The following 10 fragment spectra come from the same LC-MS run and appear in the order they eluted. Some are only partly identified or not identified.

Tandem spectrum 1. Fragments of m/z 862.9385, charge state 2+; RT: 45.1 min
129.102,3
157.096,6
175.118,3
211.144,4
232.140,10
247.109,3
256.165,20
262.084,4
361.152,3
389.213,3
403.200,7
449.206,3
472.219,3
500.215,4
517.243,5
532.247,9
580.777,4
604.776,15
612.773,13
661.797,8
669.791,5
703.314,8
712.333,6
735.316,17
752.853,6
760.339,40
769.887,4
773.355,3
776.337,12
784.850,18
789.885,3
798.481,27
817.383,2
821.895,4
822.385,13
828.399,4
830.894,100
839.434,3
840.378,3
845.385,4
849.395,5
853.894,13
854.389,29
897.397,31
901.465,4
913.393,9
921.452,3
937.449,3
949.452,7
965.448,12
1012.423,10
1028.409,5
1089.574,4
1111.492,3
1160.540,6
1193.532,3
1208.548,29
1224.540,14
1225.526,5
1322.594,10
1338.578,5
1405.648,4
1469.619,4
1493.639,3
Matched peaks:
* 389.213 = y3 +NQK
* 839.434 = y7
* 1089.574 = y9 +HL
* 769.887 = y13++
* 773.355 = b7
* 789.885 = b14++
* 129.102 = y1-H2O
Suggested sequence: SVYSAQHLAEHLNQK, probability 90%
Modifications: none
Intensity explained: 4%
Likely also present: GVVM[Oxidation]NPVDHPMGGGEGR [z=2] - b2 157.096, y1 175.118, y2 232.140, b3 256.165, b4 403.200, b5 517.243, y6 532.247, y8 760.339, y9 897.397, b9 965.448, y10 1012.423, y11 1111.492, b11 1193.532, y12 1208.548, y13 1322.594, y14 1469.619, b15 1493.639

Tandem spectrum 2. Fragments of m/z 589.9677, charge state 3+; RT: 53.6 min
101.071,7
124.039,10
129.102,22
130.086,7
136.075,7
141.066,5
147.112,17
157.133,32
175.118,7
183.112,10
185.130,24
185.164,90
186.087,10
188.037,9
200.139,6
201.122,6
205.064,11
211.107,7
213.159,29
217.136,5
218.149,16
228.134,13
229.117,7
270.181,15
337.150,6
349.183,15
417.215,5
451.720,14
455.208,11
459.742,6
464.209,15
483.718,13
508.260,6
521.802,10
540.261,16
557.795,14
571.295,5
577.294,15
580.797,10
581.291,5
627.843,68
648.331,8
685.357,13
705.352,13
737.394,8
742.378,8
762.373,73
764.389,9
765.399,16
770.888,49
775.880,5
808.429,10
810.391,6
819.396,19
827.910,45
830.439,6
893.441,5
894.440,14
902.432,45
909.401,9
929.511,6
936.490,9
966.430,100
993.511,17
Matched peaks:
* 147.112 = y1 +K
* 218.149 = y2 +A
* 521.802 = y10++
* 627.843 = y12++ +PD
* 685.357 = y13++ +D
* 742.378 = y14++ +N
* 770.888 = y15++ +G
* 827.910 = y16++ +N
* 228.134 = b2 +IN
* 775.880 = b15++
* 129.102 = y1-H2O
* 130.086 = y1-NH3
* 201.122 = y2-NH3
* 762.373 = y15-NH3++
* 819.396 = y16-NH3++
* 211.107 = b2-NH3
* 200.139 = a2
Suggested sequence: INGNDPDAIRGALNEAK, probability 99%
Modifications: none
Intensity explained: 35%
Likely also present: VIGM[Oxidation]GGALDSSR [z=2] - y1 175.118, b2 213.159, b3 270.181, y3 349.183, b4 417.215, y4 464.209, y5 577.294, y6 648.331, y7 705.352, y10 966.430

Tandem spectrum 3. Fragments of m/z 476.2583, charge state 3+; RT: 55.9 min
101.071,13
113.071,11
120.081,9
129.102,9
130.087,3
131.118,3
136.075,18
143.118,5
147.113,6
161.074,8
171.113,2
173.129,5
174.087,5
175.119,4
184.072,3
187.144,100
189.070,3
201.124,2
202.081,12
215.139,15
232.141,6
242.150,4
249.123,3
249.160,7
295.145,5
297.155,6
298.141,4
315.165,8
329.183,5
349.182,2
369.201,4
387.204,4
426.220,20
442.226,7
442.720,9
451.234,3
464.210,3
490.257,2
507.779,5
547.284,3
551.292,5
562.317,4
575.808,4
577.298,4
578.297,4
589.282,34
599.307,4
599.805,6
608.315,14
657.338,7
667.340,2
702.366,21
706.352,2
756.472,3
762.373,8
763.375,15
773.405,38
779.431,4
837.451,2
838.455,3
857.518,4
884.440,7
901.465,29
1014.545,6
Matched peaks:
* 147.113 = y1 +K
* 779.431 = y7
* 575.808 = y10++ +NEK
* 657.338 = y11++ +Y
* 129.102 = y1-H2O
* 130.087 = y1-NH3
* 249.160 = a2
* 120.081 = imm. F
* 136.075 = imm. Y
Suggested sequence: LYNEKEFAALTK, probability 90%
Modifications: none
Intensity explained: 12%
Likely also present: TLNSLQALYGHGR [z=3] - y1 175.119, b2 215.139, y2 232.141, b3 329.183, y3 369.201, y4 426.220, y5 589.282, y6 702.366, y7 773.405, y8 901.465, y9 1014.545

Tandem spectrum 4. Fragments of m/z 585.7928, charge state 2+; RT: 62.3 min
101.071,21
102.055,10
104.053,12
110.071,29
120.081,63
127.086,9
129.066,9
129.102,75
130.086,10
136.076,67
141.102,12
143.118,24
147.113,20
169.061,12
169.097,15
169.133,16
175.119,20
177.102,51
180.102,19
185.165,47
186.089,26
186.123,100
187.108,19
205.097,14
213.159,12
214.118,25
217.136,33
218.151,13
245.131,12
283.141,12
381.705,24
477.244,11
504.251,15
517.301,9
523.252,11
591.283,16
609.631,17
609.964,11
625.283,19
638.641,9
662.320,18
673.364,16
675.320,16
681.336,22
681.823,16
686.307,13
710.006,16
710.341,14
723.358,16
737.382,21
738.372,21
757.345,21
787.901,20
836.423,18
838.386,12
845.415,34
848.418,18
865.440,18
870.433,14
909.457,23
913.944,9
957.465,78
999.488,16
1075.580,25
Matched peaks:
* 147.113 = y1 +K
* 523.252 = y4 +NFD
* 686.307 = y5 +Y
* 757.345 = y6 +A
* 870.433 = y7 +L
* 957.465 = y8 +S
* 214.118 = b2 +NV
* 129.102 = y1-H2O
* 130.086 = y1-NH3
* 283.141 = b3-H2O
* 186.123 = a2
* 120.081 = imm. F
* 136.076 = imm. Y
Suggested sequence: NVSLAYNFDK, probability 99%
Modifications: none
Intensity explained: 35%
Likely also present: GFANKYPIQGYALDAK [z=3] - b2 205.097, y2 218.151, y5 517.301, b6 681.336, y7 737.382, y8 865.440, y10 1075.580

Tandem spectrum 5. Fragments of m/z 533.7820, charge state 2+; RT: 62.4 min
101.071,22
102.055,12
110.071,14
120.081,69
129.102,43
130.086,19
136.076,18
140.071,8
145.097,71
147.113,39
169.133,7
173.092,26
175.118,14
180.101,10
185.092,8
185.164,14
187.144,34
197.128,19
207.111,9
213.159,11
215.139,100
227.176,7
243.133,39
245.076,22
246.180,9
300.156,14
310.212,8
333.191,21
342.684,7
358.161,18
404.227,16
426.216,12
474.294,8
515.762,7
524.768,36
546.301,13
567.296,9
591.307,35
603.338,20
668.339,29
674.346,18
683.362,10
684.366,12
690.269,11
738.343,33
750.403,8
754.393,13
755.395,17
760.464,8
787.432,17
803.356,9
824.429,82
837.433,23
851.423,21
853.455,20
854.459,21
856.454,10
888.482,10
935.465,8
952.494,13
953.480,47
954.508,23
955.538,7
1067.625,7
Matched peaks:
* 147.113 = y1 +K
* 333.191 = y2 +W
* 404.227 = y3 +A
* 567.296 = y4 +Y
* 668.339 = y5 +T
* 824.429 = y7 +GV
* 953.480 = y8 +E
* 243.133 = b2 +LE
* 300.156 = b3 +G
* 129.102 = y1-H2O
* 130.086 = y1-NH3
* 935.465 = y8-H2O
* 215.139 = a2
* 102.055 = imm. E
* 136.076 = imm. Y
Suggested sequence: LEGVTYAWK, probability 99%
Modifications: none
Intensity explained: 37%
Likely also present: QTSFEDLVK [z=2] - y2 246.180, y4 474.294, y5 603.338, y6 750.403, y7 837.433

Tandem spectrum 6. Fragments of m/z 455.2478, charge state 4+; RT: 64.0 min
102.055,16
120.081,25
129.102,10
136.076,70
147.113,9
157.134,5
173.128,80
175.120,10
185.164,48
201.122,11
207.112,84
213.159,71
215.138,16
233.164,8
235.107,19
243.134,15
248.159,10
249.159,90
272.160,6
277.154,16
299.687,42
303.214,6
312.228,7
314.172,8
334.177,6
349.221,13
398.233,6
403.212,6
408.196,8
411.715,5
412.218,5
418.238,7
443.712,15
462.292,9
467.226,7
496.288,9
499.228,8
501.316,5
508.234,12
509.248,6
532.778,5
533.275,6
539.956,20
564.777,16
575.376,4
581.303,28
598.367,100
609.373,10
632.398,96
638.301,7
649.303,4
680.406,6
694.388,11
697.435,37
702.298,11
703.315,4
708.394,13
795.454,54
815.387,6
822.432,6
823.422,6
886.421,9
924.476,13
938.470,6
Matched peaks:
* 175.120 = y1 +R
* 207.112 = y3++ +TH
* 822.432 = y6 +FYV
* 411.715 = y6++
* 532.778 = y8++ +IE
* 467.226 = y7-H2O++
* 102.055 = imm. E
* 120.081 = imm. F
* 136.076 = imm. Y
* 412.218 = y6++ 13C
* 533.275 = y8++ 13C
Suggested sequence: KDRAPVSIEFYVTHR, probability 45%; else none of these, probability 55%
Likely also present: VIVPLVNR [z=2] - b2 213.159, b3 312.228, y4 501.316, y5 598.367, y6 697.435

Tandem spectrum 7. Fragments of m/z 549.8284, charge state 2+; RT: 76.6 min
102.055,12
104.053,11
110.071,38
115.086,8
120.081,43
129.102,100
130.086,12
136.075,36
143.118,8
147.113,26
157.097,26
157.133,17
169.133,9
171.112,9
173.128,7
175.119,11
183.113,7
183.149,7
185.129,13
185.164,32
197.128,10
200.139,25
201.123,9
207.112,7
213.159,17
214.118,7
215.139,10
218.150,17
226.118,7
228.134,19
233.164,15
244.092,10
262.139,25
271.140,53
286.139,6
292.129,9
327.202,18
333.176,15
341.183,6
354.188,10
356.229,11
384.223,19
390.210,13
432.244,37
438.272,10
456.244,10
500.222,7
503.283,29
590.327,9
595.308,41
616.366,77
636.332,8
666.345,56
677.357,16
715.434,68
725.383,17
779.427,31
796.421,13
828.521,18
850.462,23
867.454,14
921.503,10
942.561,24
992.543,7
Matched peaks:
* 147.113 = y1 +K
* 218.150 = y2 +A
* 333.176 = y3 +D
* 432.244 = y4 +V
* 503.283 = y5 +A
* 616.366 = y6 +L
* 715.434 = y7 +V
* 828.521 = y8 +L
* 942.561 = y9 +N
* 157.097 = b2 +GV
* 271.140 = b3 +N
* 384.223 = b4 +L
* 130.086 = y1-NH3
* 200.139 = y2-H2O
* 201.123 = y2-NH3
* 129.102 = a2
* 356.229 = a4
* 143.118 = int AV-CO
* 157.133 = int LA-CO
* 171.112 = int AV
* 185.129 = int LA
* 214.118 = int VN
* 228.134 = int NL
* 286.139 = int AVD
Suggested sequence: GVNLVLAVDAK, probability 99%
Modifications: none
Intensity explained: 50%
Likely also present: IVNEPTAAALAYGLDK [z=3] - b2 213.159, y2 262.139, b3 327.202, b4 456.244, y5 595.308, y6 666.345, b7 725.383, y7 779.427, b8 796.421, y8 850.462, b9 867.454, y9 921.503, y10 992.543

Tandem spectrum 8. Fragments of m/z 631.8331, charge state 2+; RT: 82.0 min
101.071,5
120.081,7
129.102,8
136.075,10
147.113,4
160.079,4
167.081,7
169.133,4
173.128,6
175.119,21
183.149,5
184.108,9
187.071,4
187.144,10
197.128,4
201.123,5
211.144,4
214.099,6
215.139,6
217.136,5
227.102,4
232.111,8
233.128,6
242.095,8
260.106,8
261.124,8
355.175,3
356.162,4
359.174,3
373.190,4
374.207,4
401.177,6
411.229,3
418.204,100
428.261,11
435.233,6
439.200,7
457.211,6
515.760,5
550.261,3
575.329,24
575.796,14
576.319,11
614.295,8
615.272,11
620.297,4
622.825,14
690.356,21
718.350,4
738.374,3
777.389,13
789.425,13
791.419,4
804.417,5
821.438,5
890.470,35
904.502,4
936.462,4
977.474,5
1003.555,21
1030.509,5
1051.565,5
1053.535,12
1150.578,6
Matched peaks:
* 175.119 = y1 +R
* 428.261 = y4 +PVG
* 575.329 = y5 +F
* 690.356 = y6 +D
* 789.425 = y7 +V
* 890.470 = y8 +T
* 1003.555 = y9 +L
* 260.106 = b2 +QM
* 373.190 = b3 +L
* 242.095 = b2-H2O
* 355.175 = b3-H2O
* 356.162 = b3-NH3
* 457.211 = b4-NH3
* 101.071 = a1
* 232.111 = a2
* 622.825 = parent-H2O++
* 120.081 = imm. F
Suggested sequence: QMLTVDFPVGR, probability 99%
Modifications: none
Intensity explained: 36%

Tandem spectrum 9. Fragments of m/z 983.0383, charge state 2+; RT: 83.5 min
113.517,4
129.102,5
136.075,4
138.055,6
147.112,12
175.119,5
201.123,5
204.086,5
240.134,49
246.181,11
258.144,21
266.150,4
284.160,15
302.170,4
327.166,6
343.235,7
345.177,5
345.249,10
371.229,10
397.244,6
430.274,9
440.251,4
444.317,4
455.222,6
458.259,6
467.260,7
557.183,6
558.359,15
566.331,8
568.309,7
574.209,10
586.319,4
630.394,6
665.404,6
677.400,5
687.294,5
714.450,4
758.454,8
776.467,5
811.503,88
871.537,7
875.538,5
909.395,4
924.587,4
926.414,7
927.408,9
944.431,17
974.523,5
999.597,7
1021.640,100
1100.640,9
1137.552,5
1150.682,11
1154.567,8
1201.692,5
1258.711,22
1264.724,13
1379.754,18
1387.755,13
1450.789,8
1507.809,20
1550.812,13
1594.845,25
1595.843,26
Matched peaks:
* 147.112 = y1 +K
* 246.181 = y2 +V
* 345.249 = y3 +V
* 444.317 = y4 +V
* 558.359 = y5 +N
* 714.450 = y7 +GV
* 811.503 = y8 +P
* 924.587 = y9 +L
* 1021.640 = y10 +P
* 1150.682 = y11 +E
* 1264.724 = y12 +N
* 1379.754 = y13 +D
* 1450.789 = y14 +A
* 1507.809 = y15 +G
* 1594.845 = y16 +S
* 258.144 = b3 +GTV
* 371.229 = b4 +I
* 458.259 = b5 +S
* 586.319 = b7 +GA
* 944.431 = b10 +DNE
* 1154.567 = b12 +PL
* 129.102 = y1-H2O
* 240.134 = b3-H2O
* 440.251 = b5-H2O
* 568.309 = b7-H2O
* 926.414 = b10-H2O
* 927.408 = b10-NH3
* 343.235 = a4
* 974.523 = parent-NH3++
* 201.123 = int TV
* 467.260 = int PGVNV
* 566.331 = int PGVNVV
* 1595.843 = y16 13C
Suggested sequence: GTVISGADNEPLPGVNVVVK, probability 99%
Modifications: none
Intensity explained: 71%

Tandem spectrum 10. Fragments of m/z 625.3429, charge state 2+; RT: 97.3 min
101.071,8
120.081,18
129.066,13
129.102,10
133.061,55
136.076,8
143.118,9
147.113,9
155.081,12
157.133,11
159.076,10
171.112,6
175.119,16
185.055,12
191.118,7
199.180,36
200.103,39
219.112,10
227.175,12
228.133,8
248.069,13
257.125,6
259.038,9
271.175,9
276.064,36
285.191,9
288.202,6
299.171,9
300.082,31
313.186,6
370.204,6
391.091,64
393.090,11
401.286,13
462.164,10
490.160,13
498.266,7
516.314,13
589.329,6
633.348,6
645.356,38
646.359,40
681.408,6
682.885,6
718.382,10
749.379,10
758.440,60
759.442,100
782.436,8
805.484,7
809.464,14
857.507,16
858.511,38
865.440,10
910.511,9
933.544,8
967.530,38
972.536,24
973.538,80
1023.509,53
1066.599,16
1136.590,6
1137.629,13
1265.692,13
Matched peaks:
* 175.119 = y1 +R
* 589.329 = y5
* 865.440 = y7 +FE
* 1023.509 = y9 +GT
* 1136.590 = y10 +I
* 227.175 = b2 +II
* 199.180 = a2
* 120.081 = imm. F
Suggested sequence: IIGTFEEITAR, probability 90%
Modifications: none
Intensity explained: 13%
Protein match: Large ribosomal subunit protein uL2 (rplB, A0A139L2U1)
Likely also present: GAAIGAAVGAAVGTGAGVAIGHK [z=3] - b2 129.066, y1 147.113, b3 200.103, b4 313.186, y7 681.408, y9 809.464, y10 910.511, y11 967.530, y12 1066.599, y13 1137.629, y15 1265.692

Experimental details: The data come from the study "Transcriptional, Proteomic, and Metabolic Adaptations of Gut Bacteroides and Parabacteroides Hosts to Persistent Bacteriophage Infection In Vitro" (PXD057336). Cleaved with trypsin. MS2 spectra: HCD, acquired on Orbitrap Exploris 480.